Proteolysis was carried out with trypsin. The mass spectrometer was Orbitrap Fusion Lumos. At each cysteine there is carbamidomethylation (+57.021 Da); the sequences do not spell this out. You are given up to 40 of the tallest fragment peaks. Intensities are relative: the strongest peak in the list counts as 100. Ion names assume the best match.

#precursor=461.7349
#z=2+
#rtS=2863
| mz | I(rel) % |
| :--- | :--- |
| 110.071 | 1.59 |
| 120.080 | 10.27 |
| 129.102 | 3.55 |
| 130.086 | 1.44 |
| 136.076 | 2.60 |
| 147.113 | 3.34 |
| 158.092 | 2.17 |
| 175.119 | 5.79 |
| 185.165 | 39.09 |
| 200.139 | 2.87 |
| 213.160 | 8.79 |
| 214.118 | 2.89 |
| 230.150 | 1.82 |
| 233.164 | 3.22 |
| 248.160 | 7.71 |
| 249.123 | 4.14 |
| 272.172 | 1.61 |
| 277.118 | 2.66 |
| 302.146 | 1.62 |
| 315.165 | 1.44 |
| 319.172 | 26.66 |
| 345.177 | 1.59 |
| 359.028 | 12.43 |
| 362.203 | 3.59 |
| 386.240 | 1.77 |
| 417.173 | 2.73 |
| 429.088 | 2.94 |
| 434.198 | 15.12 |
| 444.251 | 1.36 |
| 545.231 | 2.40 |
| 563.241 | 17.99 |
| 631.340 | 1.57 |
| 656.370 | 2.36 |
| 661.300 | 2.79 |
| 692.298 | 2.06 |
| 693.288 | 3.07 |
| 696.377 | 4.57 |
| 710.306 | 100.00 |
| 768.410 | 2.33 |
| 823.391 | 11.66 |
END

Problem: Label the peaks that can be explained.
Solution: 120.080 = immonium F, 158.092 = y1-NH3, 175.119 = y1, 185.165 = a2, 213.160 = b2, 249.123 = int(FE-CO), 277.118 = int(FE), 302.146 = y3-NH3, 319.172 = y3, 417.173 = y4-NH3, 434.198 = y4, 545.231 = y5-H2O, 563.241 = y5, 692.298 = y6-H2O, 693.288 = y6-NH3, 710.306 = y6, 823.391 = y7

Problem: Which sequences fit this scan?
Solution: VIFEDGSR
Reliability: 0.99
Also possible: none in contention

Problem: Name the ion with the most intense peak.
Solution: The signal at m/z 710.306 is annotated y6: the last 6 residues (FEDGSR), charge 1+.